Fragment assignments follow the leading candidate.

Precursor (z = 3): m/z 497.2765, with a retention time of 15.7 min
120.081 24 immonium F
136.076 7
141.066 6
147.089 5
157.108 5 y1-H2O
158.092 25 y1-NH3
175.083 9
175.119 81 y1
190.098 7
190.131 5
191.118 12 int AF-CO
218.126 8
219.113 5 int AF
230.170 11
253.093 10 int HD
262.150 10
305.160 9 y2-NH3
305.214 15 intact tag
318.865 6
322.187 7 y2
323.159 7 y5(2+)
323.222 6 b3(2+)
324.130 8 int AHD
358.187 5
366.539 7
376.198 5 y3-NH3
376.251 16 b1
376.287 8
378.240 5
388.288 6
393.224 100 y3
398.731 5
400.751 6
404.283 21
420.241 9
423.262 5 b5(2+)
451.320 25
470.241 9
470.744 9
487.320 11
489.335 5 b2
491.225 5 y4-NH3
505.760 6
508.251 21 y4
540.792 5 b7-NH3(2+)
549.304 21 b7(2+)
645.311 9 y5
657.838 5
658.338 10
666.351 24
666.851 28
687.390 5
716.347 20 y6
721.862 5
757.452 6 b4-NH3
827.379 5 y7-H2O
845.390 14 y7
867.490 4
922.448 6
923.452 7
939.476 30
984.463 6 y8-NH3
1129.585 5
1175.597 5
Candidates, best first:
1. [TMTpro]-ALREAHDAFR (confident, 99%)
Mods: a TMTpro tag on the N-terminus; Theoretical neutral mass: 1488.8122 Da; Backbone bonds with an ion: 9 of 9; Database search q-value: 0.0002

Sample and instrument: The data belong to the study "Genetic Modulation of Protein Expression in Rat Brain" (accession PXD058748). The sample analysed here came from Rattus norvegicus. Conditions of this sample: material: whole brain. Proteins were proteolysed with trypsin. Instrument = Orbitrap Fusion; fragmentation = HCD.